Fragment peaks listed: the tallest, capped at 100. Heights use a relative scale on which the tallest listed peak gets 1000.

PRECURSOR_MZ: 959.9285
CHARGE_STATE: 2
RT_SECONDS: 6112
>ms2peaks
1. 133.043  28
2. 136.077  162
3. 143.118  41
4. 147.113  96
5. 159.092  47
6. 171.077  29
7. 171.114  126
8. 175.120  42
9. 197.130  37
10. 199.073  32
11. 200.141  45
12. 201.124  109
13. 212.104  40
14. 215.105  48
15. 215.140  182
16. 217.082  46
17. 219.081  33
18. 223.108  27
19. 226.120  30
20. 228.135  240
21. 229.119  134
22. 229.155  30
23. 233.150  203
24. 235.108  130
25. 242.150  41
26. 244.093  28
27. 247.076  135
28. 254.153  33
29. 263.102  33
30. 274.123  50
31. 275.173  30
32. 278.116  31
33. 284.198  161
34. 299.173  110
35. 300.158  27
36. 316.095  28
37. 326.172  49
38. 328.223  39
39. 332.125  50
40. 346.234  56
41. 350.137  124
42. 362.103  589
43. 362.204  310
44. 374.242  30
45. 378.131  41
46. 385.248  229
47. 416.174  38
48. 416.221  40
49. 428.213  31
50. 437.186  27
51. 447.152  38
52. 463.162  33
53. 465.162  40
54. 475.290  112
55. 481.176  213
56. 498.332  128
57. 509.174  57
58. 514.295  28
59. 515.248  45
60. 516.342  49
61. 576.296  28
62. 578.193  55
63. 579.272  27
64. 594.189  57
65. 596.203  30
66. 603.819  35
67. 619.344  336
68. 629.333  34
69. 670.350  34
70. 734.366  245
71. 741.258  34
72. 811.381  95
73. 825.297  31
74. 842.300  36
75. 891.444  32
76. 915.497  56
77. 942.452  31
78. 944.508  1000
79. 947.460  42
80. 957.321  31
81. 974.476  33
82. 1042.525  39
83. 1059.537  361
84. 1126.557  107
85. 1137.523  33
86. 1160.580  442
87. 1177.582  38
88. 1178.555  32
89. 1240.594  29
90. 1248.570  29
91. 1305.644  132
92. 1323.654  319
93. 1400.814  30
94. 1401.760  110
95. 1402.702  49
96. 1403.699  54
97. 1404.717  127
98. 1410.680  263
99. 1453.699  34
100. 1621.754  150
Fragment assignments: 147.113 y1+, 275.173 y2+, 362.204 y3+, 475.290 y4+, 619.344 y6+, 734.366 y7+, 944.508 y9+, 1059.537 y10+, 1160.580 y11+, 1323.654 y12+, 1410.680 y13+, 247.076 b2+, 362.103 b3+, 509.174 b4+, 596.203 b5+, 1305.644 y12-H2O+, 578.193 b5-H2O+, 741.258 b6-H2O+, 842.300 b7-H2O+, 219.081 a2+, 481.176 a4+, 199.073 internal-TD-H2O, 201.124 internal-SI, 217.082 internal-TD, 229.119 internal-ID, 235.108 internal-FS, 263.102 internal-DF, 326.172 internal-DPI, 332.125 internal-DFS-H2O, 350.137 internal-DFS, 378.131 internal-DDF, 465.162 internal-DDFS, 136.077 immonium Y
Suggested sequence: MDDFSYTDPIDGSISQK
ID confidence: secure, 99%
Other candidates: none
Modifications: none | Molecular formula: C82H123N19O32S | Error: +6.4 ppm | Matched intensity: 59% | Bonds covered: 13 of 16 | Observed mass: 1917.842 Da

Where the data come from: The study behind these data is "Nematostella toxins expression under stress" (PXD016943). The sample derives from Nematostella vectensis. Conditions of this sample: material: whole polyps (3 females pooled); strain: North Carolina population; treatment: control (20 °C, normal conditions). Proteolysis: trypsin. Spectra from Q Exactive, fragmentation method HCD.